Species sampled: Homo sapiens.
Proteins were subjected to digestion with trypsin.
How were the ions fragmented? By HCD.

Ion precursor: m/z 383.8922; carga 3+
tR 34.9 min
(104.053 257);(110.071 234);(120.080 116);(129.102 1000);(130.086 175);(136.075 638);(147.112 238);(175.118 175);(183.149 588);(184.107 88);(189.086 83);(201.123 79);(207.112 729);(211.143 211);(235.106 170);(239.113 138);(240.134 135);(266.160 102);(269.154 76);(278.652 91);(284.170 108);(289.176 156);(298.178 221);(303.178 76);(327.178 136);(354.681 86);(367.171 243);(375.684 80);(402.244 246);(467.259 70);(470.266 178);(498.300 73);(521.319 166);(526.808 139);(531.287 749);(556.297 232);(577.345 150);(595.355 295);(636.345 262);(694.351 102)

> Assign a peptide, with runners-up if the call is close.
PLSEKPITHK
Estimated confidence: very strong, 99%

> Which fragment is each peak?
110.071 [imm. H], 129.102 [y1-H2O], 130.086 [y1-NH3], 147.112 [y1], 183.149 [a2], 184.107 [y3-H2O(2+)], 211.143 [b2], 266.160 [y2-H2O], 269.154 [b5-H2O(2+)], 284.170 [y2], 289.176 [y5-H2O(2+)], 298.178 [b3], 470.266 [y8(2+)], 498.300 [y4], 526.808 [y9(2+)], 577.345 [y5-H2O], 595.355 [y5]

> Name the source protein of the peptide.
Solute carrier family 12 member 2 (SLC12A2, P55011), residues 967 to 976.

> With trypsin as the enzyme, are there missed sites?
No missed cleavages.

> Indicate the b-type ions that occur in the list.
b2 and b3.

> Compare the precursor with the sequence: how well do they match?
Against the calculated m/z of 383.8924, the error is -0.5 ppm.